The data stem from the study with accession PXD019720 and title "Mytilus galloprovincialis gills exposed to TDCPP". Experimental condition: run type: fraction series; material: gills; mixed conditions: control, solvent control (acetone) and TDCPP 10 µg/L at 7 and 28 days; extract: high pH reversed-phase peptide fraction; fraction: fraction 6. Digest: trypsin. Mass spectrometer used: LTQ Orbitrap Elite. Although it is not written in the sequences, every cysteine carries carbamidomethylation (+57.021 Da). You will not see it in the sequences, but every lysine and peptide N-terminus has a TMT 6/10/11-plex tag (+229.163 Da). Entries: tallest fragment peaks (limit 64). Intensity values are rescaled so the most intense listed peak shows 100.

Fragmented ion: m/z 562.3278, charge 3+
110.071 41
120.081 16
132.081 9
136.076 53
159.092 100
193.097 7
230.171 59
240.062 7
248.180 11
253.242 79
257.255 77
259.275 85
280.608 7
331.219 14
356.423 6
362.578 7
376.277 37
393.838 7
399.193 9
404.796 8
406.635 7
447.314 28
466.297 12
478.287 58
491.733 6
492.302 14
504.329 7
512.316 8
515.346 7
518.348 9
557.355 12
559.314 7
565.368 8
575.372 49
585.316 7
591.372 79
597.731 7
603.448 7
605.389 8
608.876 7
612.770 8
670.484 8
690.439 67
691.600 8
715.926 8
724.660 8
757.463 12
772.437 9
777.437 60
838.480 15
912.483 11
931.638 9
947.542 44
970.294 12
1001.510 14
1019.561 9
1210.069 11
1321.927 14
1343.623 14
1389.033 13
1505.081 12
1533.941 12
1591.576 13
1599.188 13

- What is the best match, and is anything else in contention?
  VYIGDLGYGAAK
Chance of being right: 0.99
Also possible: none

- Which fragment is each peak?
  y1 = 376.28; y2 = 447.31; y3 = 518.35; y4 = 575.37; b2 = 492.30; b3 = 605.39; b5 = 777.44; b7 = 947.54; imm Y = 136.08; cleaved tag = 230.17

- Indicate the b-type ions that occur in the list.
  b2, b3, b5 and b7.

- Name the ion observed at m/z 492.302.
  m/z 492.302 corresponds to b2, i.e. the first 2 residues (VY), charge 1+.

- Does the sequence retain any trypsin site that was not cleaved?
  It has none.